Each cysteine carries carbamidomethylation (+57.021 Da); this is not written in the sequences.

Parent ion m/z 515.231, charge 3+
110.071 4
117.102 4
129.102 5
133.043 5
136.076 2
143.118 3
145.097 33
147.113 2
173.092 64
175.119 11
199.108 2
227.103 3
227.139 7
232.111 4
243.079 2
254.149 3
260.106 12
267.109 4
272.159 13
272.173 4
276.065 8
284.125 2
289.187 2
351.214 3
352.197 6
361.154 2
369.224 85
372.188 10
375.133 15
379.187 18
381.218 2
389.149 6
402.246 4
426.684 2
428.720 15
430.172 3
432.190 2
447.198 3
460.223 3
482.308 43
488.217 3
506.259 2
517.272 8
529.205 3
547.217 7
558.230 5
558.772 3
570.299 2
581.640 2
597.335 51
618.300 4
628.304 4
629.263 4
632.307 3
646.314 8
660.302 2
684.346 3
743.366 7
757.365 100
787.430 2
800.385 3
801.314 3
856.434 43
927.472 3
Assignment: HEYQAN[+0.9840]GPEDLNR 90%
Elemental formula: C64H94N20O25; Share of listed intensity explained: 11%; Cleavages seen: 10 of 12; Protein's organism: Mus musculus; Observed mass: 1542.671 Da; Order not fixed by the main ion series: H1-E2, L11-N12
Fragment assignments: 110.071: imm H; 136.076: imm Y; 175.119: y1; 267.109: b2; 372.188: y6++; 402.246: y3; 430.172: b3; 517.272: y4; 558.230: b4; 628.304: y5-H2O; 629.263: b5; 646.314: y5; 743.366: y6; 800.385: y7; 801.314: b7

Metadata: The analysed material came from Mus musculus. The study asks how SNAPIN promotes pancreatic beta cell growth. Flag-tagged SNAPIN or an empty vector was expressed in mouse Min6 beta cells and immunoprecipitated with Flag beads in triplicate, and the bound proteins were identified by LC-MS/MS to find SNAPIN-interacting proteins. Proteolysis was carried out with trypsin. MS2 spectra: HCD, acquired on Orbitrap Fusion Lumos.